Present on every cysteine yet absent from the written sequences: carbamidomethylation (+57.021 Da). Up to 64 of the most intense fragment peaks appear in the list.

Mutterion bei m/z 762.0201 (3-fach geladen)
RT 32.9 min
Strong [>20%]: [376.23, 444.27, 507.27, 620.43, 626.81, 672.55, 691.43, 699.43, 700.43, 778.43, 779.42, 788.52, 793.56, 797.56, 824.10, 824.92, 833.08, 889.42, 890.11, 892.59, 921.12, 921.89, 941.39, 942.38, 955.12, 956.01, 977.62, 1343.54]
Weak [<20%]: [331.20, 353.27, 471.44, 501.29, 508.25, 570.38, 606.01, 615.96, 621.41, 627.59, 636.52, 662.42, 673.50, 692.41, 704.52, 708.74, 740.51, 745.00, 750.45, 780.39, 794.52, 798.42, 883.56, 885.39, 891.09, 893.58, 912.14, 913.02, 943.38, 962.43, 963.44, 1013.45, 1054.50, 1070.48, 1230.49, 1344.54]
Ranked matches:
#1 VACIGPTGEQGCLYSAIMNDK [99%]
Modified residues: only the fixed ones
Chemical formula: C95H154N26O33S3
Calculated mass: 2283.0334 Da
Error: +2.2 ppm
Share of listed intensity explained: 74%
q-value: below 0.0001
Observed mass: 2283.038 Da
Residues the ladder does not order: V1-C3, P6-T7, G8-E9, N19-K21
Matched peaks:
* 824.10 = b_16-H2O^2+
* 921.12 = y_17^2+
* 778.43 = y_7
* 507.27 = y_4
* 941.39 = y_8
* 620.43 = y_5
* 889.42 = b_17^2+
* 955.12 = b_18^2+
* 892.59 = y_16^2+
* 672.55 = b_13^2+
* 691.43 = y_6
* 376.23 = y_3
* 793.56 = y_14^2+
* 942.38 = y_8 13C
* 444.27 = b_4
* 779.42 = y_7 13C
* 699.43 = b_7
* 833.08 = b_16^2+
* 1343.54 = b_13
* 797.56 = b_15^2+
* 788.52 = b_15-H2O^2+
* 977.62 = y_18^2+
* 912.14 = y_17-H2O^2+
* 1013.45 = b_10
* 331.20 = b_3
* 615.96 = b_12^2+
* 471.44 = y_8^2+
* 621.41 = y_5 13C
* 508.25 = y_4 13C
* 1054.50 = y_9
* 1230.49 = b_12
* 1344.54 = b_13 13C
* 570.38 = a_6
* 501.29 = b_5
* 636.52 = y_11^2+
* 692.41 = y_6 13C
* 885.39 = b_9
* 1070.48 = b_11
* 745.00 = b_14-H2O^2+
* 883.56 = y_16-H2O^2+

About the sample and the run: The sample was obtained from Eubacterium limosum. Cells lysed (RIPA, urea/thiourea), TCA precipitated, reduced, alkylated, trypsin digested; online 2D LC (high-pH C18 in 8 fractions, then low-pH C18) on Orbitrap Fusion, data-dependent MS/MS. Experimental condition: strain: ATCC 8486; genome: CP019962.1; material: cells; treatment: gamma-butyrobetaine as growth substrate; dose: 50 mM; medium: defined anaerobic low salt medium. Enzyme: trypsin. Mass spectrometer: Orbitrap Fusion. MS2 resolution: low (0.5 m/z tolerance).